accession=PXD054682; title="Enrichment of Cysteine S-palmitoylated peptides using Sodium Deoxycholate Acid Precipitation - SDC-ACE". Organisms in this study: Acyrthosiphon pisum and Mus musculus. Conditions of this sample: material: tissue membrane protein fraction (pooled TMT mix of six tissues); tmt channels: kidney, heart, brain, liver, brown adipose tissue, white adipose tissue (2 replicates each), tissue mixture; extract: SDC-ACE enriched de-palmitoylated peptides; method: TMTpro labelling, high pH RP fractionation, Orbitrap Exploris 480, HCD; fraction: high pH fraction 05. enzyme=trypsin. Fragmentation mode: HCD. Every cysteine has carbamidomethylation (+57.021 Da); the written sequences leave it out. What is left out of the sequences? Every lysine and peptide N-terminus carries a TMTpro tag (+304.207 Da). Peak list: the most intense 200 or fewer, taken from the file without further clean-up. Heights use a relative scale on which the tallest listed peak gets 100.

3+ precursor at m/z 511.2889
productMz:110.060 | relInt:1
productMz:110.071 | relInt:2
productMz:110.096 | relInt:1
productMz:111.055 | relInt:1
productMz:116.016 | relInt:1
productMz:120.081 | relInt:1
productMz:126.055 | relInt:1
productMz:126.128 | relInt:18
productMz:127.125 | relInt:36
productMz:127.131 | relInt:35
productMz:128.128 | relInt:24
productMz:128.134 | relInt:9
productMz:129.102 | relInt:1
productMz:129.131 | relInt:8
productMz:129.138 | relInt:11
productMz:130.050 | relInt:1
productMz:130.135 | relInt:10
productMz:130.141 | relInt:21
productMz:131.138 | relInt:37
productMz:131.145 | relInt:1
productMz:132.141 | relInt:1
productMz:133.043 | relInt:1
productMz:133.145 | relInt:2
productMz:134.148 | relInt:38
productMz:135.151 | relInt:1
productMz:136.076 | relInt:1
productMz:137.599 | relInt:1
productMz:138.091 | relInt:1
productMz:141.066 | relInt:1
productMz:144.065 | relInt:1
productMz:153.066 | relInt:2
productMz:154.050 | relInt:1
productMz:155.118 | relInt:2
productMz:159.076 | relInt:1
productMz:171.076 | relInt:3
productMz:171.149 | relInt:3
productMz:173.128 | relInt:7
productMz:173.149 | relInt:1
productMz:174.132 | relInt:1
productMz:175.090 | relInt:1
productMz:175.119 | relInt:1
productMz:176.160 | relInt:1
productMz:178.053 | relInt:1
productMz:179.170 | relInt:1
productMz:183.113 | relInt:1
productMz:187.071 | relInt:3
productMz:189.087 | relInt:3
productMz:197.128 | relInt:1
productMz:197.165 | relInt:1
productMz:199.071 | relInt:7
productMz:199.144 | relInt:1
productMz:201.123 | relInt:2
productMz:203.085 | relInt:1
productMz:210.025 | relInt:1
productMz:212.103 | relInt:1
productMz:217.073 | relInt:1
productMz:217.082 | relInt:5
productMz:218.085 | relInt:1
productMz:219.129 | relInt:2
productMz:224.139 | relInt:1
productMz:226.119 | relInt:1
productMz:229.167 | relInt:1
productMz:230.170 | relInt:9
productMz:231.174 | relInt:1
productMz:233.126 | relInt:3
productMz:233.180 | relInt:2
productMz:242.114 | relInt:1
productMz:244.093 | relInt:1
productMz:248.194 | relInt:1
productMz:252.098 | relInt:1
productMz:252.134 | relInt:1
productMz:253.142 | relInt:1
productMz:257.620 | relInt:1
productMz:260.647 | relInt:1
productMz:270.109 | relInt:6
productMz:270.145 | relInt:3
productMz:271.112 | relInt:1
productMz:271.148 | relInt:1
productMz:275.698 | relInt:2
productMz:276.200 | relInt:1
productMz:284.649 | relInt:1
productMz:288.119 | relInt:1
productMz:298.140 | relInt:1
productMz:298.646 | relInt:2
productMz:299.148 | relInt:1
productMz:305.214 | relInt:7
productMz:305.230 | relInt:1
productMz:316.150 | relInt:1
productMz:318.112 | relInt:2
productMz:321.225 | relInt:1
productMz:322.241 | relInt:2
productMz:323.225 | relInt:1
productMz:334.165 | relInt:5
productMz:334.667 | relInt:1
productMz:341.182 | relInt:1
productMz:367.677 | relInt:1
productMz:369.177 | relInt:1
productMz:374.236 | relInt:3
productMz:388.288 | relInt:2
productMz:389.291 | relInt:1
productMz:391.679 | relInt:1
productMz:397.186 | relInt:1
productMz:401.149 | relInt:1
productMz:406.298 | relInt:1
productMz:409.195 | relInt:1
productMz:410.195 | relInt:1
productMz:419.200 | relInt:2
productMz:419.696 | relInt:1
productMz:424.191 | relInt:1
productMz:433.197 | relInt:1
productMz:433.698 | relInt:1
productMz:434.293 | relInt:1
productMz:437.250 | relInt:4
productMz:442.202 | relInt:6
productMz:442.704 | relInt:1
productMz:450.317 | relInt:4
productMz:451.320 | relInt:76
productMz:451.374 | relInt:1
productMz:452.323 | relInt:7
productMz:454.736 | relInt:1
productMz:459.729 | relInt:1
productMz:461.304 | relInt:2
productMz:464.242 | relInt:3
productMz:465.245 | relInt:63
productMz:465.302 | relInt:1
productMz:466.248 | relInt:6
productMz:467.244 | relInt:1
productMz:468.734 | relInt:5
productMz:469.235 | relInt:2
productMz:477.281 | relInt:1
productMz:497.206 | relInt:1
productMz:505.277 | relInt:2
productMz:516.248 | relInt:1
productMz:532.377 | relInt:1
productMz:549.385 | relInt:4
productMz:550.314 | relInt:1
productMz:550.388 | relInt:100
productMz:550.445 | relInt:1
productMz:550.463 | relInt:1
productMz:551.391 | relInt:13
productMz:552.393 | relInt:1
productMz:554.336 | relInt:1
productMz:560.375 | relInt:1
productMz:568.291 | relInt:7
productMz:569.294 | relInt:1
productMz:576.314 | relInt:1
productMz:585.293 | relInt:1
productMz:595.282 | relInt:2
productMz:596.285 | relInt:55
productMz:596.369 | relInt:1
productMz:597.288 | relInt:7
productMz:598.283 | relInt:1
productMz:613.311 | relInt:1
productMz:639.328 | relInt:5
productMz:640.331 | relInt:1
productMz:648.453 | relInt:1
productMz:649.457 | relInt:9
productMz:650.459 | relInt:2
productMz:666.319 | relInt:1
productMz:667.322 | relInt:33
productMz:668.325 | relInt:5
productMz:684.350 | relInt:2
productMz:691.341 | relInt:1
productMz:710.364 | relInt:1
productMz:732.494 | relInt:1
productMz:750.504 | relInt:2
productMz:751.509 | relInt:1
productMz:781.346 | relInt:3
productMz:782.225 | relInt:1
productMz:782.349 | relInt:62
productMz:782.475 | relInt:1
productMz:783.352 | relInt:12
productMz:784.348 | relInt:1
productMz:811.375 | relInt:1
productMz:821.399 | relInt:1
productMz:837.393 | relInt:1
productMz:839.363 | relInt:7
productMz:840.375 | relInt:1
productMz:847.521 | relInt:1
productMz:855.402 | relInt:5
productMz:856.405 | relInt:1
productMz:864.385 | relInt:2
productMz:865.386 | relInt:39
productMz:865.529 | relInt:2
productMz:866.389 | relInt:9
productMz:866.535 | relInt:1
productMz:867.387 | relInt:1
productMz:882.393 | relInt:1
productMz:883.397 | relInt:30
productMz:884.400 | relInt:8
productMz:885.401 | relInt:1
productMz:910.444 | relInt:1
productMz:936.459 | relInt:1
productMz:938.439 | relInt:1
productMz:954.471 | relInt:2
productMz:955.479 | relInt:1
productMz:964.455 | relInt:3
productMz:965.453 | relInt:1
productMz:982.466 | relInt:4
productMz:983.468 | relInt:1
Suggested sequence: CMADTVVK
How sure: confident, 99%
PTMs: only the fixed ones | Elemental formula: C53[13C]14H116N12[15N]4O19S2 | Explained intensity: 87% | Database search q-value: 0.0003 | Observed mass: 1530.845 Da | Order not fixed by the main ion series: none
Explained peaks:
  451.320 y1
  550.388 y2
  275.698 y2++
  649.457 y3
  750.504 y4
  865.529 y5
  465.245 b1
  596.285 b2
  667.322 b3
  782.349 b4
  883.397 b5
  982.466 b6
  434.293 y1-NH3
  532.377 y2-H2O
  732.494 y4-H2O
  847.521 y5-H2O
  865.386 b5-H2O
  964.455 b6-H2O
  437.250 a1
  568.291 a2
  639.328 a3
  855.402 a5
  954.471 a6
  159.076 internal-AD-CO
  171.149 internal-VV-CO
  173.128 internal-TV-CO
  175.090 internal-MA-CO
  183.113 internal-TV-H2O
  187.071 internal-AD
  189.087 internal-DT-CO
  199.071 internal-DT-H2O
  199.144 internal-VV
  201.123 internal-TV
  203.085 internal-MA
  217.082 internal-DT
  270.109 internal-ADT-H2O
  288.119 internal-ADT
  298.140 internal-DTV-H2O
  316.150 internal-DTV
  318.112 internal-MAD
  133.043 imm. C(cam)
  305.214 cleaved tag
  126.128 reporter ion
  127.125 reporter ion
  127.131 reporter ion
  128.128 reporter ion
  128.134 reporter ion
  129.131 reporter ion
  129.138 reporter ion
  130.135 reporter ion
  130.141 reporter ion
  131.138 reporter ion
  131.145 reporter ion
  132.141 reporter ion
  133.145 reporter ion
  134.148 reporter ion
  135.151 reporter ion
  174.132 internal-TV-CO M+1
  218.085 internal-DT M+1
  271.112 internal-ADT-H2O M+1
  276.200 y2++ M+1
  452.323 y1 M+1
  466.248 b1 M+1
  551.391 y2 M+1
  552.393 y2 M+2
  569.294 a2 M+1
  597.288 b2 M+1
  640.331 a3 M+1
  650.459 y3 M+1
  668.325 b3 M+1
  751.509 y4 M+1
  783.352 b4 M+1
  784.348 b4 M+2
  856.405 a5 M+1
  866.389 b5-H2O M+1
  866.535 y5 M+1
  867.387 b5-H2O M+2
  884.400 b5 M+1
  885.401 b5 M+2
  955.479 a6 M+1
  965.453 b6-H2O M+1
  983.468 b6 M+1